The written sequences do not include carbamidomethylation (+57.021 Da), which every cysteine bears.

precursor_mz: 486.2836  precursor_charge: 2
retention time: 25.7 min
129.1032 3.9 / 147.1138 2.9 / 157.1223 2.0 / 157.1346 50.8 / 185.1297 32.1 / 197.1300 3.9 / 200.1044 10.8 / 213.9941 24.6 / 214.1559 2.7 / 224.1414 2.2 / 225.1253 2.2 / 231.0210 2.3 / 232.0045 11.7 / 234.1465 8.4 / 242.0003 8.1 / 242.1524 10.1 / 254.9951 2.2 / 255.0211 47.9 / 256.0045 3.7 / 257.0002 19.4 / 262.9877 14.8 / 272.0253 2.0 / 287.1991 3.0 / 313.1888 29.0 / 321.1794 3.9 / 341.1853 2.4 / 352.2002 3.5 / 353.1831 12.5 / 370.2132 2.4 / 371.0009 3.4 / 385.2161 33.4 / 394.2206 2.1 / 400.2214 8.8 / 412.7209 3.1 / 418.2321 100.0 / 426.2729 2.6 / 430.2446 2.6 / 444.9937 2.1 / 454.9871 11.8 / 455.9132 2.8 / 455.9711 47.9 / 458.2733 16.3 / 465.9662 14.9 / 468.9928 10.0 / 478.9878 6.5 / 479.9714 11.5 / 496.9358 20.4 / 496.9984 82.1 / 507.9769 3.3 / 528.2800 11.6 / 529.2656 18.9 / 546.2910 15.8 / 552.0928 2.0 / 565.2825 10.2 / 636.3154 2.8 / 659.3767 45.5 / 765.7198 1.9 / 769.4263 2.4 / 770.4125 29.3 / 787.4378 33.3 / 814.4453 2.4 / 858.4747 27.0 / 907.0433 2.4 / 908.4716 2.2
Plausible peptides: {"LAQLQPSSK": "99%"}
Modified residues: none | Chemical formula: C42H74N12O14 | Cleavages seen: 8 of 8 | Protein: DENN domain-containing protein 2C (DENND2C, Q68D51)
Annotation:
129.1032 → y1-H2O
147.1138 → y1
157.1346 → a2
185.1297 → b2
200.1044 → int AQ
214.1559 → int QL-CO
234.1465 → y2
242.1524 → int QL
313.1888 → b3
321.1794 → y3
370.2132 → int QLQ
385.2161 → y7-H2O++
394.2206 → y7++
400.2214 → y4-H2O
418.2321 → y4
426.2729 → b4
528.2800 → y5-H2O
529.2656 → y5-NH3
546.2910 → y5
659.3767 → y6
769.4263 → y7-H2O
770.4125 → y7-NH3
787.4378 → y7
858.4747 → y8

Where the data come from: Species of origin: Homo sapiens. Protease: trypsin. Fragmentation was done with HCD.